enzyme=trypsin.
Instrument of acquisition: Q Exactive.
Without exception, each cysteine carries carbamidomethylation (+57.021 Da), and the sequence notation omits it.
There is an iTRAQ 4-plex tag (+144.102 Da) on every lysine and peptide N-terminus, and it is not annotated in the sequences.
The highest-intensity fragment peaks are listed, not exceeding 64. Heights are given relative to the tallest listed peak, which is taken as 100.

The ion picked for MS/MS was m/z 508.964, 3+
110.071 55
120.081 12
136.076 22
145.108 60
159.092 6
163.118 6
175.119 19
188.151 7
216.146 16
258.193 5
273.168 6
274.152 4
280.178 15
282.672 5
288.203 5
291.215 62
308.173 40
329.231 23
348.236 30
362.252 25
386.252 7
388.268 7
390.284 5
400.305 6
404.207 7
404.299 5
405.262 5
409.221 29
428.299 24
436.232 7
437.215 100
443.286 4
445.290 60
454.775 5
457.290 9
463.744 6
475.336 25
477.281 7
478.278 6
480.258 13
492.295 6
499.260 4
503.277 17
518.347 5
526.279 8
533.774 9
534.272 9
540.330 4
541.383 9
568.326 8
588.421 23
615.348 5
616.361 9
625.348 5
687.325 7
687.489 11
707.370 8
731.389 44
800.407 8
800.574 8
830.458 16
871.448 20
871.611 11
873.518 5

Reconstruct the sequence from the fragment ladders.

The precursor m/z of 508.964 at charge 3+ translates to a neutral mass of 1523.870 Da.

For the y series, read from the C-terminus and start from water plus a proton (19.018):
y1 291.215: +272.197 = K(+144.10)
y2 348.236: +57.021 = G
y3 445.290: +97.054 = P
Last y -> MH+ (whole peptide): 1079.59 = a gap, not read here

From a start of one proton (1.007), the b ions read from the N-terminal end:
b1 273.168: +272.161 = Q with the terminal +144.10
b2 404.207: +131.039 = M
b3 503.277: +99.070 = V
b4 616.361: +113.084 = L/I
b5 731.389: +115.028 = D
b6 830.458: +99.069 = V

b 830.458 plus y 445.290 differs from the neutral mass plus two protons by 250.14 = a mass that would fit H + L/I

Together the steps give QMVLDV[250.14 Da]PGK, with each open stretch written as its mass. Mass does not tell L from I, so L stands for either.

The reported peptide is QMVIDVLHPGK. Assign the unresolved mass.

LH weighs 250.143, for the gap of 250.14.
Calculated mass 1523.874 Da; observed 1523.870 Da.

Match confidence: confident, 99%
Peak assignments:
291.22  y1
445.29  y3
145.11  tag ion
110.07  H immonium
731.39  b5
348.24  y2
503.28  b3
830.46  b6
616.36  b4
404.21  b2
273.17  b1